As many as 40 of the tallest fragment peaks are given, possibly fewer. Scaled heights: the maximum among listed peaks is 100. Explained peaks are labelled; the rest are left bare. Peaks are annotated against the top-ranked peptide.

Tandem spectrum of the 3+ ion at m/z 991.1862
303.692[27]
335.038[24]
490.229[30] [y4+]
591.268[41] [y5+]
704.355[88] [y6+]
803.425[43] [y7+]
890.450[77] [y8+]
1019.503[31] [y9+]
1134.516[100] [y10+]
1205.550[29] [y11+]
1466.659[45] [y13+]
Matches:
* ELSLLTTKPFLYVFNADESVLTDEAR | 0.90
Mods: none | Molecular formula: C135H211N31O44 | Calculated mass: 2970.5226 Da | Precursor error: +4.8 ppm | From protein: Ribosome-binding ATPase YchF (ychF, A0A9R0P5J1) | Location: 191-216 | Organism: Amycolatopsis mediterranei

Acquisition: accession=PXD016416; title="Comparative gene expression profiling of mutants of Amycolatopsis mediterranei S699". The sample originates from Amycolatopsis mediterranei S699. Conditions of this sample: material: cells. Cleaved with trypsin. Measurements were performed with Q Exactive as the instrument.